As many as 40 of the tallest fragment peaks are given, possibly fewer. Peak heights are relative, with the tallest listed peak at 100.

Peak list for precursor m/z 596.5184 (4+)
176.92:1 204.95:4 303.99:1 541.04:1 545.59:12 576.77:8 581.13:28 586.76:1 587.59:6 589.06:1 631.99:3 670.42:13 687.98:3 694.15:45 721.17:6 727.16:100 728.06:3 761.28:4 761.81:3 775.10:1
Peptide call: TCVADESAENCDKSLHTLFGDK [very likely]
Modified residues: none
Backbone bonds with an ion: 4 of 21
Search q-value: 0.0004
From protein: Albumin (ALB, P02768)
Position in protein: 76-97
Neutral mass: 2382.044 Da
Order not fixed by the main ion series: T1-C2, E6-K22
Matched peaks:
m/z 204.95: b2
m/z 631.99: y17(3+)
m/z 670.42: y18(3+)
m/z 694.15: y19(3+)
m/z 727.16: b14(2+) or y20(3+)

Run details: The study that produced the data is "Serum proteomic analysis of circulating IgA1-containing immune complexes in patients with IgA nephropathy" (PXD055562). Organism of origin: Homo sapiens. Proteins were proteolysed with trypsin. The mass spectrometer was LTQ Orbitrap Velos. Fragments were measured at unit resolution, so match them within 0.5 m/z.